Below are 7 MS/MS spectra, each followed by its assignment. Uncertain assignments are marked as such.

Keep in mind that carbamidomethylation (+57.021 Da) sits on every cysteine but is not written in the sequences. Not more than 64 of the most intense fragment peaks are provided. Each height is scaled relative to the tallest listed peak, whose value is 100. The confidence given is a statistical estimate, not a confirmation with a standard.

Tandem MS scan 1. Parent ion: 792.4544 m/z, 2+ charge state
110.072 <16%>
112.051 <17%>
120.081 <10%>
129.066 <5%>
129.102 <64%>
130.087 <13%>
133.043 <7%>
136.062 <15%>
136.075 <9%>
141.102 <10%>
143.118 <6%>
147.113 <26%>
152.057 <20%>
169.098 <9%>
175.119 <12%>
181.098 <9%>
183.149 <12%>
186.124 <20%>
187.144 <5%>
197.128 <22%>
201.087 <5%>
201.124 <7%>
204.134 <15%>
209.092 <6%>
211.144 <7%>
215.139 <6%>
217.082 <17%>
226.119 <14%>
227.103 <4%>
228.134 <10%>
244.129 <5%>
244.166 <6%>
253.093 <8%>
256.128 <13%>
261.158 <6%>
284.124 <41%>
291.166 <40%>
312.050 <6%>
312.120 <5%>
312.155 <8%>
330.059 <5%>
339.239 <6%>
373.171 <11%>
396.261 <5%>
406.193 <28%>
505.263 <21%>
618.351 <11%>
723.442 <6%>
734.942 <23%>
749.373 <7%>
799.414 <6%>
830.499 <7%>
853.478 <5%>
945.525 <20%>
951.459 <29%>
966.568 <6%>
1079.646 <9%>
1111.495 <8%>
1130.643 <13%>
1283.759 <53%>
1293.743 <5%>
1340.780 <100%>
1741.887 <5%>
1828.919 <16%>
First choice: no confident match

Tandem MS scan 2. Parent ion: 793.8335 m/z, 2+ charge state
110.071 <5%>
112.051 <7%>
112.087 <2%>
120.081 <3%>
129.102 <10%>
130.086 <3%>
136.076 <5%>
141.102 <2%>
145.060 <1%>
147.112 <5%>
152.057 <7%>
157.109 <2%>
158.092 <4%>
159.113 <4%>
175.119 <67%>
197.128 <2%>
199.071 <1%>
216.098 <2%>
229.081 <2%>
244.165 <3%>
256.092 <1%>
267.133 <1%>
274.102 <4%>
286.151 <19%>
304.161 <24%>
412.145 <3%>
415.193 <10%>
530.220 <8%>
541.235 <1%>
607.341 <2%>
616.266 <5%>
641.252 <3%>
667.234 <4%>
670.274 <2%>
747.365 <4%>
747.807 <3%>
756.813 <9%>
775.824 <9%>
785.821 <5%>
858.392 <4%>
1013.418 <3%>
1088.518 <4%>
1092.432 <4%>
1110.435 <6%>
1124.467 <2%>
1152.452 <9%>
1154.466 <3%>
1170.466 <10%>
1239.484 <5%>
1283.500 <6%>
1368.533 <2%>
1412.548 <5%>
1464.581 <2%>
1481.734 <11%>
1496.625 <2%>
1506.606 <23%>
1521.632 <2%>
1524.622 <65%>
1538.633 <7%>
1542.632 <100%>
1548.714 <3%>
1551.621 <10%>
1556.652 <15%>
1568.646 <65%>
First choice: none found

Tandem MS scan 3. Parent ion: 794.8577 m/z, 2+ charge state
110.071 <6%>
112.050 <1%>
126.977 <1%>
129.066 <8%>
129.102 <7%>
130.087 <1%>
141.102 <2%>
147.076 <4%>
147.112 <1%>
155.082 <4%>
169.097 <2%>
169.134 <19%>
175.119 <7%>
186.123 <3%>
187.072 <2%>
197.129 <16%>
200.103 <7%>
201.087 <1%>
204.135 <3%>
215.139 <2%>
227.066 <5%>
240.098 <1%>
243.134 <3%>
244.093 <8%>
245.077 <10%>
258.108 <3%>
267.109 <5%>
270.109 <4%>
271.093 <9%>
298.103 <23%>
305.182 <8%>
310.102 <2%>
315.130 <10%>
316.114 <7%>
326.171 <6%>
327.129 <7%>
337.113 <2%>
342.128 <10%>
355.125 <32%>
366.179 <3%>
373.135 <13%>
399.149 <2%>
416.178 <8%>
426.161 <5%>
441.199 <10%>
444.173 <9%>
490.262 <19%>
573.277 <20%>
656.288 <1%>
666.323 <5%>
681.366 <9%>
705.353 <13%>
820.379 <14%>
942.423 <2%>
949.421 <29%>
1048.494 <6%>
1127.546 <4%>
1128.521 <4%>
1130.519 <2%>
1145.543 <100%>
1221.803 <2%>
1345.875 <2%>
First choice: not identified

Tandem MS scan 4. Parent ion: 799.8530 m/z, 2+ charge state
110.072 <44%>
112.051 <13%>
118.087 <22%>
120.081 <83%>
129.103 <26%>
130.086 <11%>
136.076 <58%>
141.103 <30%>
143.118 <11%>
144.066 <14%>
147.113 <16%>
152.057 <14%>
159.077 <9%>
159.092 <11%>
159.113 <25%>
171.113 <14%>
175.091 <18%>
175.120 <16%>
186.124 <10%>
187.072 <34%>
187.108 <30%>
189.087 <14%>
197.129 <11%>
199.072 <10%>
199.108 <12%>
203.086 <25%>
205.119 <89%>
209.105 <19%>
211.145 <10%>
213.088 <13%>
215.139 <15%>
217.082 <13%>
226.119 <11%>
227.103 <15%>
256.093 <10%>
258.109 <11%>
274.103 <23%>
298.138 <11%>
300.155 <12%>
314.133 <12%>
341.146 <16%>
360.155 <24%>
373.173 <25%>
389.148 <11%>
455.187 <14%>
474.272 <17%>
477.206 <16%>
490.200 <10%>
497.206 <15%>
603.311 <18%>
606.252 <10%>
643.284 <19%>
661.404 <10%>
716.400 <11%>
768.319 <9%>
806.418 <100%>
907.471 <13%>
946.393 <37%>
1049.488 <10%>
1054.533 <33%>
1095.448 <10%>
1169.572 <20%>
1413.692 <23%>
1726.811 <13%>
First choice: FSNQETCVEIGESV (prob. 90%)
Fragment annotation:
y1 118.087
y2 205.119
b4 477.206
b5 606.252
b9 1095.448
y2-H2O 187.108
y4-H2O 373.173
int(GES-H2O) 256.093
int(GES) 274.103
int(EIG) 300.155
int(CVE) 389.148
int(ETCV) 490.200
imm F 120.081

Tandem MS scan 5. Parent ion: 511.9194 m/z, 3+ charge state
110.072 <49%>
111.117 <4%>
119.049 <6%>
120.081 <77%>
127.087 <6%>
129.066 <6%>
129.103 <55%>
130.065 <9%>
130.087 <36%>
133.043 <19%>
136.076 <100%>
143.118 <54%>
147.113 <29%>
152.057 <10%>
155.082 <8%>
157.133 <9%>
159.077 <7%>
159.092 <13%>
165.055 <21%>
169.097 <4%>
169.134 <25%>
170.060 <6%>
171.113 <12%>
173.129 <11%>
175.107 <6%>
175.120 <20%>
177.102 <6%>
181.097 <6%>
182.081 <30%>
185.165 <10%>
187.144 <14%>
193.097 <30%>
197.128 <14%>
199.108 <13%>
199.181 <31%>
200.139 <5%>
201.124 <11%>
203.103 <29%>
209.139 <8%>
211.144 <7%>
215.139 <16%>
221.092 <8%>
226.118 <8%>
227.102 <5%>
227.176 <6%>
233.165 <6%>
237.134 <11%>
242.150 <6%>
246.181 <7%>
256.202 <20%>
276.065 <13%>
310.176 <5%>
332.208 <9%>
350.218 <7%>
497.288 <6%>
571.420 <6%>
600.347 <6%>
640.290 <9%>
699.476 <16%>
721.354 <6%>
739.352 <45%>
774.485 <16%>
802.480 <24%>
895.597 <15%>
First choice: HVLFEDACTLAEK at M+1 (prob. 60%)
Fragment annotation:
y1 147.113
y6 721.354
b2 237.134
b3 350.218
b4 497.288
y1-H2O 129.103
y1-NH3 130.087
y11-NH3^2 640.290
b3-H2O 332.208
a2 209.139
imm H 110.072
imm F 120.081
imm C(cam) 133.043

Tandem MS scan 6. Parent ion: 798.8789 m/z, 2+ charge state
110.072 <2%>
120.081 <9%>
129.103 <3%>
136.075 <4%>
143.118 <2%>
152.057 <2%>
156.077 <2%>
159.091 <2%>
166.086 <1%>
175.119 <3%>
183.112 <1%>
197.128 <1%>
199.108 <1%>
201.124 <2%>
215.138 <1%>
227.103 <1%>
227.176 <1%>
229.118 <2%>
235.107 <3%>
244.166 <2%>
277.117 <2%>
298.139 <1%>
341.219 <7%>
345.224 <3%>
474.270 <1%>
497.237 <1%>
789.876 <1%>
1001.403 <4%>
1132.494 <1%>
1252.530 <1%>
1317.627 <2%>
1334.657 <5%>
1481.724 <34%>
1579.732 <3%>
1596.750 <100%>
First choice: DFPEEVAIAEELGR plus a sodium ion in place of a proton (+21.982 Da), site not determined (prob. 40%)
Fragment annotation:
y1 175.119
y3 345.224
y4 474.270
y12 1334.657
y13 1481.724
b11 1252.530
y12-NH3 1317.627
a2 235.107
p-H2O^2 789.876
p 1596.750
imm F 120.081

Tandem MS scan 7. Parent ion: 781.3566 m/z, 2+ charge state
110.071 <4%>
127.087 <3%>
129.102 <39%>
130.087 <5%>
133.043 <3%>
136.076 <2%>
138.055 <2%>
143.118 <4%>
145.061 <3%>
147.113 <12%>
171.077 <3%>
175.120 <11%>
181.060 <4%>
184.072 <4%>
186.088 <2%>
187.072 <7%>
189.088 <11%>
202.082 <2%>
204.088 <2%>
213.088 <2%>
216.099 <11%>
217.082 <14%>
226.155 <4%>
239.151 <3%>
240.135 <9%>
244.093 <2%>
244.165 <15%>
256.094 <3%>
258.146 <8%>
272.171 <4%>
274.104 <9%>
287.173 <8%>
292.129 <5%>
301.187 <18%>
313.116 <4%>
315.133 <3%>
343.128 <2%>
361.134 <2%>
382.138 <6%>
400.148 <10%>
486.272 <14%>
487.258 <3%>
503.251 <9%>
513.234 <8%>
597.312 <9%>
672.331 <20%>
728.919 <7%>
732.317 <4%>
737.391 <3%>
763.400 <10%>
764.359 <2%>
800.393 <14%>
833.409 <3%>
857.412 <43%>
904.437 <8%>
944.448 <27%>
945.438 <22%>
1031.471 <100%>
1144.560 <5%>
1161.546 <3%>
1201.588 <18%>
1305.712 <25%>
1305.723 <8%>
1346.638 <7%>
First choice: SQ(+0.98)GSGLSSGGAGEGQGPK (prob. 95%)
Fragment annotation:
y1 147.113
y2 244.165
y3 301.187
y5 486.272
y7 672.331
y9 800.393
y10 857.412
y11 944.448
y12 1031.471
y13 1144.560
y14 1201.588
b2 217.082
b3 274.104
b4 361.134
y1-H2O 129.102
y1-NH3 130.087
y2-H2O 226.155
b3-H2O 256.094
b4-H2O 343.128
b5-H2O 400.148
b6-H2O 513.234
a2 189.088
int(GS) 145.061
int(GSG-H2O) 184.072
int(GQ) 186.088
int(Q(+0.98)G) 187.072
int(GSG) 202.082
int(SGL-H2O) 240.135
int(GEG) 244.093
int(SGL) 258.146
int(EGQ) 315.133

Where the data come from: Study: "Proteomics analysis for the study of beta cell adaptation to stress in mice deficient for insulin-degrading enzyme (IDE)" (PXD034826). Sample: Mus musculus. Islets (~100 per mouse) lysed in RIPA, ethanol-precipitated, reduced/alkylated (TCEP/CAA), trypsin digested; nanoLC on 50 cm C18 column, 180 min gradient, Q Exactive Plus, top-10 data-dependent HCD, triplicate injections. Digestion: trypsin. Where isotope peaks gave a fragment's charge, it was converted to its singly charged m/z.